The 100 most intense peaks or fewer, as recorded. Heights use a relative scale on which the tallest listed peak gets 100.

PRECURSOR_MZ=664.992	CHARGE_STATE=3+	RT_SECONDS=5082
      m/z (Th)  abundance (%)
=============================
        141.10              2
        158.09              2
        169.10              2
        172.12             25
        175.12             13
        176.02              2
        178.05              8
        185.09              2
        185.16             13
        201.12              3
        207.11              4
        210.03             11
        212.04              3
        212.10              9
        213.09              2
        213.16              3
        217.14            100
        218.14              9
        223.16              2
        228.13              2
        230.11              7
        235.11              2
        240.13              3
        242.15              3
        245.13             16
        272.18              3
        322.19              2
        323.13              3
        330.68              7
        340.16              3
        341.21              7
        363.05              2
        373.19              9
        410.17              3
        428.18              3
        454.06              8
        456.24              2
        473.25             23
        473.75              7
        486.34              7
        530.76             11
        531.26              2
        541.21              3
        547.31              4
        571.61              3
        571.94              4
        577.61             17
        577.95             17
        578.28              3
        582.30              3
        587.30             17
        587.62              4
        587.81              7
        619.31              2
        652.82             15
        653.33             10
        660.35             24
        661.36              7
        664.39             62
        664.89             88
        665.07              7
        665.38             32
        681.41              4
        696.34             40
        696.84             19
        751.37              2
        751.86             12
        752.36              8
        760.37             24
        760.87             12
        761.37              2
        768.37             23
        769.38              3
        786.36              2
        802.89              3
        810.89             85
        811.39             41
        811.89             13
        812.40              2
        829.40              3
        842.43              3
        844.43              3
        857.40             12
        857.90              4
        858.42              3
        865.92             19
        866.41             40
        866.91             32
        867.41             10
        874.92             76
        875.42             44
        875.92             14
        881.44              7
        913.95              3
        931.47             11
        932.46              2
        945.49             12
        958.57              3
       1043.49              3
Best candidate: MIQTQSMLDVADNSGARR (0.99)
Modified residues: none
Chemical formula: C79H137N27O29S2
Calculated monoisotopic mass: 1991.9517 Da
Matched intensity: 64%
Organism: Pseudomonas aeruginosa
Measured neutral mass: 1991.954 Da
Peak assignments: 158.09 (y1-NH3) | 175.12 (y1) | 212.10 (int. QT-H2O) | 217.14 (a2) | 218.14 (a2 M+1) | 230.11 (int. QT) | 242.15 (int. IQ) | 245.13 (b2) | 330.68 (y6^2) | 373.19 (b3) | 473.25 (y9^2) | 473.75 (y9^2 M+1) | 530.76 (y10^2) | 531.26 (y10^2 M+1) | 587.30 (y11^2) | 587.81 (y11^2 M+1) | 652.82 (y12^2) | 653.33 (y12^2 M+1) | 660.35 (y6) | 661.36 (y6 M+1) | 696.34 (y13^2) | 696.84 (y13^2 M+1) | 751.37 (y14-H2O^2) | 751.86 (y14-NH3^2) | 752.36 (y14-NH3^2 M+1) | 760.37 (y14^2) | 760.87 (y14^2 M+1) | 761.37 (y14^2 M+2) | 810.89 (y15^2) | 811.39 (y15^2 M+1) | 811.89 (y15^2 M+2) | 812.40 (y15^2 M+3) | 829.40 (y8-NH3) | 865.92 (y16-H2O^2) | 866.41 (y16-NH3^2) | 866.91 (y16-NH3^2 M+1) | 867.41 (y16-NH3^2 M+2) | 874.92 (y16^2) | 875.42 (y16^2 M+1) | 875.92 (y16^2 M+2) | 931.47 (y17^2) | 945.49 (y9) | 1043.49 (y10-NH3)

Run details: The sample was taken from Pseudomonas aeruginosa PAO1. The study asks how Pseudomonas aeruginosa changes its proteome when it senses siderophores made by other microbes (xenosiderophores). PAO1 was grown under iron starvation with or without different xenosiderophores, and cell lysates were analysed by shotgun proteomics in biological triplicates. Protease used: trypsin. Source instrument: Q Exactive.